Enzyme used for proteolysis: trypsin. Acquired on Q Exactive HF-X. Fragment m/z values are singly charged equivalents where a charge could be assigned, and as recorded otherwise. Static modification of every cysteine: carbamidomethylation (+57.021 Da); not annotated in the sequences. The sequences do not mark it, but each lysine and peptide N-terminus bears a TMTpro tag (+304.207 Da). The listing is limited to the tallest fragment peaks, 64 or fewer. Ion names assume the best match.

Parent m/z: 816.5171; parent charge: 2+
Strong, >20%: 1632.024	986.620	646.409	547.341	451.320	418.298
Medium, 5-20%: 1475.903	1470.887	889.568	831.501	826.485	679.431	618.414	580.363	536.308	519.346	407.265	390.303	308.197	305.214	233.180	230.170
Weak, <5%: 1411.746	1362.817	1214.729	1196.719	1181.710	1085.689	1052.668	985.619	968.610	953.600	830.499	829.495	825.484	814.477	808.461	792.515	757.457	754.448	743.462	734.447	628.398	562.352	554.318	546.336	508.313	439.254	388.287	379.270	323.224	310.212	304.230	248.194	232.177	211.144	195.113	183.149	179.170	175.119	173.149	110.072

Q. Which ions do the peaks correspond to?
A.
986.620,y6
547.341,b2
646.409,b3
418.298,b1
451.320,y1
1632.024,prec
889.568,y5
580.363,y2
305.214,tag ion
390.303,a1
618.414,a3
679.431,y3
536.308,PPLVE internal
407.265,VPPL internal
519.346,a2
308.197,PPL internal
1085.689,y7
792.515,y4
743.462,b4
968.610,y6-18
1214.729,y8
562.352,y2-18
211.144,PL internal
953.600,b6
1052.668,b7
183.149,PL-28 internal
1196.719,y8-18
1181.710,b8
195.113,PP internal
439.254,PLVE internal
628.398,b3-18
310.212,PLV internal

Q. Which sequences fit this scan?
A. IEVPPLVEK (99%)

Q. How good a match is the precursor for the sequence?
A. Against the calculated m/z of 816.5150, the error is +2.5 ppm.

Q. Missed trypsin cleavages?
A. No.

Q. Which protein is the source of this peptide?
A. Ankyrin-2 isoform X1 (LOC103063352, A0A9F5IYP6), residues 1569 to 1577.

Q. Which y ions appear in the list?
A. y1, y2, y3, y4, y5, y6, y7 and y8.